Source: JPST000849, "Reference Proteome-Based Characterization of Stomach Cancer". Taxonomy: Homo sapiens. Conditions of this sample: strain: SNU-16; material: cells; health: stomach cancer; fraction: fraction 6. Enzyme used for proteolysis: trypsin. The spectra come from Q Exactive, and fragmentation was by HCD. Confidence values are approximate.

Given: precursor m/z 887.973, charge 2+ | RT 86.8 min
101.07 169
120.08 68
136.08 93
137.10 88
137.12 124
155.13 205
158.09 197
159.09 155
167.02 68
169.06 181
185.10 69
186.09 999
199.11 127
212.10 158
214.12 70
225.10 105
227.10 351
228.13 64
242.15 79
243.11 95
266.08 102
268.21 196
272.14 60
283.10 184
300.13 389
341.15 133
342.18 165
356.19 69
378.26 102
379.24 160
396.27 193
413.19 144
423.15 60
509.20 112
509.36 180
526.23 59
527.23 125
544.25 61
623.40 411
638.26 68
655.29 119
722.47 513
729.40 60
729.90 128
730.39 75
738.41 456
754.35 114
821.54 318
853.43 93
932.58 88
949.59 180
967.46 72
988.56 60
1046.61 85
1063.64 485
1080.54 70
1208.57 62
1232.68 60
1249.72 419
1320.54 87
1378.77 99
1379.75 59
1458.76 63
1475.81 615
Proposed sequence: NANPEWNQVVNLQIK(+8.01)
How sure: very strong, 99%
Modifications: a heavy SILAC label on K15
Theoretical neutral mass: 1773.9253 Da
Matched intensity: 85%
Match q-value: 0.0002
Protein match: Myoferlin (MYOF, Q9NZM1)
Residues: 416-430
Species: Homo sapiens
Residues the ladder does not order: N1-A2
Interpreted peaks: Q immonium at 101.07 | y_1-H2O at 137.12 | y_1 at 155.13 | a_2 at 158.09 | W immonium at 159.09 | b_2-NH3 at 169.06 | b_2 at 186.09 | internal PE-CO at 199.11 | internal NP at 212.10 | internal VN at 214.12 | internal PE at 227.10 | internal QV at 228.13 | internal LQ at 242.15 | internal NQ at 243.11 | y_2 at 268.21 | a_3 at 272.14 | b_3-NH3 at 283.10 | b_3 at 300.13 | internal NPE at 341.15 | internal NQV at 342.18 | internal NLQ at 356.19 | y_3-H2O at 378.26 | y_3-NH3 at 379.24 | y_3 at 396.27 | internal PEW at 413.19 | b_5-NH3 at 509.20 | y_4 at 509.36 | b_5 at 526.23 | internal NPEW at 527.23 | y_5 at 623.40 | internal PEWNQ at 655.29 | y_6 at 722.47 | y_12-H2O²⁺ at 729.40 | y_12-NH3²⁺ at 729.90 | y_12²⁺ at 738.41 | internal PEWNQV at 754.35 | y_7 at 821.54 | y_8 at 949.59 | y_9-NH3 at 1046.61 | y_9 at 1063.64 | y_10 at 1249.72 | y_11 at 1378.77 | y_12 at 1475.81